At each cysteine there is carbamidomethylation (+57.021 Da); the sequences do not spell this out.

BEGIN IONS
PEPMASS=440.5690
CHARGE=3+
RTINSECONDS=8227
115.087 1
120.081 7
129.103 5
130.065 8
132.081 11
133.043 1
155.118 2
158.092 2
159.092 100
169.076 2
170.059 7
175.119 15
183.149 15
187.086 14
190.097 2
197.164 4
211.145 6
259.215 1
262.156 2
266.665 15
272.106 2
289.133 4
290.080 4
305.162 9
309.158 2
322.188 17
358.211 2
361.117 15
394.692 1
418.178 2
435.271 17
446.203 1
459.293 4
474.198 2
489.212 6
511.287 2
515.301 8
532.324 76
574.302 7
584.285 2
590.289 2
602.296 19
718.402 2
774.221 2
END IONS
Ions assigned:
- 175.119: y1
- 322.188: y2
- 435.271: y3
- 532.324: y4
- 266.665: y4++
- 718.402: y5
- 289.133: b2
- 418.178: b3
- 489.212: b4
- 602.296: b5
- 394.692: b6++
- 158.092: y1-NH3
- 305.162: y2-NH3
- 515.301: y4-NH3
- 272.106: b2-NH3
- 584.285: b5-H2O
- 574.302: a5
- 183.149: int(PI-CO)
- 211.145: int(PI)
- 290.080: int(CE)
- 358.211: int(PIF)
- 361.117: int(CEA)
- 474.198: int(CEAL)
- 120.081: imm(F)
- 133.043: imm(C(cam))
- 159.092: imm(W)
Suggested sequence: KCEALWPIFR 99%
Modifications: only the fixed ones; Molecular formula: C62H94N16O14S; Share of listed intensity explained: 83%

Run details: Proteolytic enzyme: trypsin. Mass spectrometer: Q Exactive.